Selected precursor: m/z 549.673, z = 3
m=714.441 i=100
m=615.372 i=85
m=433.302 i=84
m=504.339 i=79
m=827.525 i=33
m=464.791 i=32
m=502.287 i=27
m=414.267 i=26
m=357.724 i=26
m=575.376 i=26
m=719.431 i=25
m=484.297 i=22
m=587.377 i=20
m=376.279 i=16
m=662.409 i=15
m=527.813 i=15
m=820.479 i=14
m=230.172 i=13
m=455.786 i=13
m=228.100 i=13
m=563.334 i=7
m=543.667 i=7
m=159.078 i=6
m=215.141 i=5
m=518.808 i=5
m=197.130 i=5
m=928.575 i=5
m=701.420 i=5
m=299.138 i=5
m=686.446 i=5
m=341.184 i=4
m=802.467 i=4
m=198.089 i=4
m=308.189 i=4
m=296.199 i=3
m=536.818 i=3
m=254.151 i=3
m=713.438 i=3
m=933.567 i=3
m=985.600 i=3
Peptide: (tmt)-SAGGIVLTGSAAGK(tmt) - secure, 99%
Modified residues: a TMT 6/10/11-plex tag on the N-terminus and a TMT 6/10/11-plex tag on K14; Chemical formula: C66[13C]8H129N17[15N]2O22; Monoisotopic mass: 1645.9769 Da; Matched intensity: 76%; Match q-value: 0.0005; Measured neutral mass: 1645.997 Da; Order not fixed by the main ion series: S1-G4
Peak assignments:
376.279  y1
433.302  y2
504.339  y3
575.376  y4
662.409  y5
719.431  y6
820.479  y7
933.567  y8
502.287  b4
615.372  b5
714.441  b6
827.525  b7
928.575  b8
985.600  b9
701.420  y6-H2O
802.467  y7-H2O
587.377  a5
686.446  a6
543.667  p-H2O+++
159.078  int TG
197.130  int LT-H2O
215.141  int LT
230.172  intact tag

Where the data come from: Digest: trypsin. How were the ions fragmented? By HCD.